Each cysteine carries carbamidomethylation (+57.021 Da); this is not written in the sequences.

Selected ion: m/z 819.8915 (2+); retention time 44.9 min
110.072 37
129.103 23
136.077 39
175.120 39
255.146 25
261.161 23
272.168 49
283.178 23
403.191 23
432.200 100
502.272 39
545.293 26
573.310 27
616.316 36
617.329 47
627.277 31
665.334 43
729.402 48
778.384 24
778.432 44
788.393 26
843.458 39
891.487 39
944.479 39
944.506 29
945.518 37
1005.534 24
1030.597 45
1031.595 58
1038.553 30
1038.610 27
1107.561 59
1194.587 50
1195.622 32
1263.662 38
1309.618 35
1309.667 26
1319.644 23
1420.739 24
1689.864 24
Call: GICNSYTNLAICPR
Est. probability: 0.99
Modified residues: only the fixed ones
Formula: C68H111N21O22S2
Calculated monoisotopic mass: 1637.7654 Da
Intensity explained: 37%
Backbone bonds with an ion: 10 of 13
Protein's organism: Mus musculus
Precursor neutral mass: 1637.768 Da
Annotated peaks: 136.08 = immonium Y; 175.12 = y1; 255.15 = y2-NH3; 272.17 = y2; 432.20 = y3; 545.29 = y4; 616.32 = y5; 729.40 = y6; 843.46 = y7; 944.51 = y8; 1107.56 = y9; 1194.59 = y10

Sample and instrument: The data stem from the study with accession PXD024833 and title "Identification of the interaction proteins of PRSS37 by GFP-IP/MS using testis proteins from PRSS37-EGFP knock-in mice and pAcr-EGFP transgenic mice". The sample is from Mus musculus. Sample conditions: material: testis; genotype: PRSS37-EGFP knock-in heterozygous; extract: anti-GFP immunoprecipitation. Digestion was done with trypsin. Mass spectrometer: TripleTOF 5600.